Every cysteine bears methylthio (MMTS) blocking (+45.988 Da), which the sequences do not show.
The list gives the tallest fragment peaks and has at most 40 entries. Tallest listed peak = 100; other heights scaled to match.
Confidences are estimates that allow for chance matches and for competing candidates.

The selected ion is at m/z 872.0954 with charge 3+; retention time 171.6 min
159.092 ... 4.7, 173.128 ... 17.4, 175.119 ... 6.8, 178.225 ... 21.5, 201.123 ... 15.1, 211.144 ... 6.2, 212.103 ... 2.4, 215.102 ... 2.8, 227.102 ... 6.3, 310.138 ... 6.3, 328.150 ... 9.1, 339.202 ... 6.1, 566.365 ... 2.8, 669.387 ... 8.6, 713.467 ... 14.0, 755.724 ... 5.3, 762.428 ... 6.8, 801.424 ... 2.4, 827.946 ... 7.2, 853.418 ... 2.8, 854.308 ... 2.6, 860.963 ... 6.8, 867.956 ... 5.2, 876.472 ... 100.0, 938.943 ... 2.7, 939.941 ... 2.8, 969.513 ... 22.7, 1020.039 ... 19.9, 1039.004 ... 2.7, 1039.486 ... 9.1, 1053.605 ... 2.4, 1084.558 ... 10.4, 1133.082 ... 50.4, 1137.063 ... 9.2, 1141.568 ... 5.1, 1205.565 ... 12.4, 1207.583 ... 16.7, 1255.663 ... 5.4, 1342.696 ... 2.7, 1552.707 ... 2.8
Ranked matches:
* SLCPETWPMWAGRPQDGVAVLVR [high]
Mods: only the fixed ones; Precursor mass error: -0.4 ppm; Matched intensity: 75%; Bonds covered: 12 of 22; Residues whose order the peaks leave open: S1-L2, A11-R13, P14-D16, G17-V22
Annotation:
159.092 ... 4.7 immonium W, 173.128 ... 17.4 a2, 175.119 ... 6.8 y1, 178.225 ... 21.5 unknown, 201.123 ... 15.1 b2, 211.144 ... 6.2 unknown, 212.103 ... 2.4 unknown, 215.102 ... 2.8 unknown, 227.102 ... 6.3 internal PE, 310.138 ... 6.3 internal PET-H2O, 328.150 ... 9.1 internal PET, 339.202 ... 6.1 unknown, 566.365 ... 2.8 unknown, 669.387 ... 8.6 y13++, 713.467 ... 14.0 y7, 755.724 ... 5.3 y20+++, 762.428 ... 6.8 y14++, 801.424 ... 2.4 unknown, 827.946 ... 7.2 y15++, 853.418 ... 2.8 unknown, 854.308 ... 2.6 unknown, 860.963 ... 6.8 unknown, 867.956 ... 5.2 y16-NH3++, 876.472 ... 100.0 y16++, 938.943 ... 2.7 unknown, 939.941 ... 2.8 unknown, 969.513 ... 22.7 y17++, 1020.039 ... 19.9 y18++, 1039.004 ... 2.7 unknown, 1039.486 ... 9.1 unknown, 1053.605 ... 2.4 y10, 1084.558 ... 10.4 y19++, 1133.082 ... 50.4 y20++, 1137.063 ... 9.2 unknown, 1141.568 ... 5.1 unknown, 1205.565 ... 12.4 unknown, 1207.583 ... 16.7 y21++, 1255.663 ... 5.4 unknown, 1342.696 ... 2.7 unknown, 1552.707 ... 2.8 unknown

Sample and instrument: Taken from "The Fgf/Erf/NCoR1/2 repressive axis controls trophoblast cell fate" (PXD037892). Sample source (organism): Mus musculus. Sample details: strain: TSGFP trophoblast stem cell line; material: trophoblast stem cells; genotype: Tbl1x-3xFlag overexpression; treatment: PD0325901; dose: 3 µM; extract: anti-FLAG co-immunoprecipitation of nuclear extract, on-bead digest; method: Orbitrap Fusion Lumos. Cleaved with trypsin. Peptide fragmentation: HCD.